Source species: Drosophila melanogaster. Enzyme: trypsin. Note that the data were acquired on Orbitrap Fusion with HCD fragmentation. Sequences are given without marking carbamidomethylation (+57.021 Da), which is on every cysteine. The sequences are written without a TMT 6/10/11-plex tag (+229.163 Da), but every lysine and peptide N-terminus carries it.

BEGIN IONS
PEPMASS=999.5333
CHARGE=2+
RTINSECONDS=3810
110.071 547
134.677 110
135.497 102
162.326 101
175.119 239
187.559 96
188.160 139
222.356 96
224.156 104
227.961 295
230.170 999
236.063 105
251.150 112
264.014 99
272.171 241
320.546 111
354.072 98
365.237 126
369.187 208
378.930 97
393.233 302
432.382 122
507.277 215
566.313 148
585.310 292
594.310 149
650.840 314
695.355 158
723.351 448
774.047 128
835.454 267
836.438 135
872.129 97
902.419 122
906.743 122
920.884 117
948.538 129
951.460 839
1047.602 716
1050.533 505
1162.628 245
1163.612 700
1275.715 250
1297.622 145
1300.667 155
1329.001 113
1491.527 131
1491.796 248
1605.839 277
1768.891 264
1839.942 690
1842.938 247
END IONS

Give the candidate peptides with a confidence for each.
YNSELDVIHIAQNPR, very high, 99%

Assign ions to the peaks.
110.071 (imm(H)); 175.119 (y1); 230.170 (whole tag); 251.150 (internal IH); 272.171 (y2); 365.237 (a1); 369.187 (y3-NH3); 393.233 (b1); 507.277 (b2); 566.313 (a3); 585.310 (y5); 594.310 (b3); 650.840 (b9^2); 695.355 (a4); 723.351 (b4); 835.454 (y7); 836.438 (b5); 948.538 (y8); 951.460 (b6); 1047.602 (y9); 1050.533 (b7); 1162.628 (y10); 1163.612 (b8); 1275.715 (y11); 1300.667 (b9); 1491.796 (y13); 1605.839 (y14)

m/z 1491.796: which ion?
m/z 1491.796, ion y13, the last 13 residues (SELDVIHIAQNPR), charge 1+.